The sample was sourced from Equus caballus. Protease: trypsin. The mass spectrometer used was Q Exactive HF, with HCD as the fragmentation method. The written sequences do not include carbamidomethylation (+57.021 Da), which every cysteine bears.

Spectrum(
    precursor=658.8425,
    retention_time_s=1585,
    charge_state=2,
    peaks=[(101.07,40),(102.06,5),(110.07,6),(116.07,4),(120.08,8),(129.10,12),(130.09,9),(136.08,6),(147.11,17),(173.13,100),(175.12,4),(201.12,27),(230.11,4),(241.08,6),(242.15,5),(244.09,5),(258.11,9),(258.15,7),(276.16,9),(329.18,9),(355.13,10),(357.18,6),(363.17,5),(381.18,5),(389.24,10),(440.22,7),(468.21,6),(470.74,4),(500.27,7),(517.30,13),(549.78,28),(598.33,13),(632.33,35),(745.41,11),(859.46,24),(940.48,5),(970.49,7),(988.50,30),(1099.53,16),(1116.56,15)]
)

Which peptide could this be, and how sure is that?
SLQENIDQLEK [confident, 99%]

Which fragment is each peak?
101.07 (Q immonium), 102.06 (E immonium), 129.10 (y1-H2O+), 130.09 (y1-NH3+), 147.11 (y1+), 173.13 (a2+), 201.12 (b2+), 230.11 (int(QE-CO)), 242.15 (int(LQ)), 244.09 (int(EN)), 258.11 (int(QE)), 258.15 (y2-H2O+), 276.16 (y2+), 329.18 (b3+), 357.18 (int(ENI)), 389.24 (y3+), 440.22 (b4-H2O+), 500.27 (y4-NH3+), 517.30 (y4+), 549.78 (y9-H2O++), 632.33 (y5+), 745.41 (y6+), 859.46 (y7+), 970.49 (y8-H2O+), 988.50 (y8+), 1099.53 (y9-NH3+), 1116.56 (y9+)

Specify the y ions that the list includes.
y1, y2, y3, y4, y5, y6, y7, y8 and y9.

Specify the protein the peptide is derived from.
Guanylate binding protein family member 6 (GBP6, A0A3Q2LTG3), residues 522 to 532; the same sequence is also encoded elsewhere (other genes: 1).

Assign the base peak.
At m/z 173.13 the ion is a2+, which denotes the first 2 residues (SL), charge 1+, minus CO.